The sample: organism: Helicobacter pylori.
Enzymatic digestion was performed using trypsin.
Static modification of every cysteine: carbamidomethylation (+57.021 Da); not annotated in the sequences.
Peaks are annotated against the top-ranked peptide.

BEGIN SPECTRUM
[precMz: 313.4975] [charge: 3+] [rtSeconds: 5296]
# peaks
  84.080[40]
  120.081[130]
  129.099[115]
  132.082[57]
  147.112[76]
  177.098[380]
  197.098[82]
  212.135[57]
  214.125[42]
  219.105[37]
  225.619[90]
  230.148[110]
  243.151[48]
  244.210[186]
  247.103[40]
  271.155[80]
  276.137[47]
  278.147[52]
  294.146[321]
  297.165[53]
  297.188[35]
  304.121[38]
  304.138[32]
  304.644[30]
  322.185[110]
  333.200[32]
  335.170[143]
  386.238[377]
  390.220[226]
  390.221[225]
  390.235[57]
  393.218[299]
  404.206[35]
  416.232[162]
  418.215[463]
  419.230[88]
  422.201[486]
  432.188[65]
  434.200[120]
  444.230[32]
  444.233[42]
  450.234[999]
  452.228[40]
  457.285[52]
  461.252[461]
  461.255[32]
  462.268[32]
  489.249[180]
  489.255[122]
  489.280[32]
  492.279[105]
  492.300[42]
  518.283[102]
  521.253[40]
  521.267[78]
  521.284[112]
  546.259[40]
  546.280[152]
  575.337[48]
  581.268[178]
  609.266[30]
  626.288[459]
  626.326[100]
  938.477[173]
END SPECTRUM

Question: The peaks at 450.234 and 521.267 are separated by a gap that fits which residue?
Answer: The distance between the peaks is 71.033, which fits the residue mass of alanine (A), 71.037.

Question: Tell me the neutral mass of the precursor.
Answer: 937.471 Da; that is (m/z − 1.00728) times 3.

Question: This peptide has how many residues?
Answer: 9 residues long.

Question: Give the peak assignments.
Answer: 84.080 immonium K-NH3; 120.081 immonium F; 147.112 y1; 197.098 b2-NH3; 214.125 b2; 225.619 y4^2+; 230.148 y2-CH4SO; 243.151 a3; 271.155 b3; 276.137 y2-H2O; 294.146 y2; 386.238 y4-CH4SO; 390.221 a4; 393.218 y3; 418.215 b4; 450.234 y4; 489.255 b5; 518.283 a6; 521.267 y5; 546.280 b6; 938.477 parent

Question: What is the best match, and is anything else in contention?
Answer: GRGFAGVM[Oxidation]K
Assignment confidence: 99%
Alternative assignments: none found

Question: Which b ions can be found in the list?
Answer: b2, b3, b4, b5 and b6.

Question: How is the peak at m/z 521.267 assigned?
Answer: At m/z 521.267 the ion is y5, which denotes the last 5 residues (AGVMK), charge 1+.

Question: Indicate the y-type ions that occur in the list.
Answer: y1, y2, y3, y4 and y5.

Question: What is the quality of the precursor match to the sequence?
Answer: theoretical_mz=313.5007; error=-10.3 ppm.